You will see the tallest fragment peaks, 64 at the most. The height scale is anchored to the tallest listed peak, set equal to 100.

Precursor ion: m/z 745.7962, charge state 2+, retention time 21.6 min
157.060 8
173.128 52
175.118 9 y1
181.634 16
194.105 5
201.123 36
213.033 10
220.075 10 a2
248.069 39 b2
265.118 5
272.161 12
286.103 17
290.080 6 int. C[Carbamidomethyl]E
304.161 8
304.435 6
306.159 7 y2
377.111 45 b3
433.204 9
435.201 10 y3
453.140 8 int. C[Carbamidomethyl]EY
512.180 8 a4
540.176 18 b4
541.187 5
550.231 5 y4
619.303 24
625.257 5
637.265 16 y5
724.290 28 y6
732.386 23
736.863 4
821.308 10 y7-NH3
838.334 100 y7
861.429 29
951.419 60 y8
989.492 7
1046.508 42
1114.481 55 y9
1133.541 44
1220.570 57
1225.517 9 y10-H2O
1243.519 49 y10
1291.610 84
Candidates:
1. SC[Carbamidomethyl]EYINSSDEMR	99%
PTMs: carbamidomethylation on C2
Formula: C58H91N17O25S2
Calculated monoisotopic mass: 1489.5813 Da
Matched intensity: 49%
Bond coverage: 10 of 11
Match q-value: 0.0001
Protein match: Killer toxin-resistance protein 5 (KRE5, P22023)
Protein positions: 1145-1156
Taxon: Saccharomyces cerevisiae
Order taken from the database: S1-C2

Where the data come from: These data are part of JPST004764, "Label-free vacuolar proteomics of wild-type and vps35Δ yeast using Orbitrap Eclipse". The sample was taken from Saccharomyces cerevisiae. Sample conditions: strain: BY4741; material: isolated vacuoles; genotype: vps35 deletion; time: stationary phase. Cleaved with trypsin. MS/MS on Orbitrap Eclipse, fragmentation by HCD.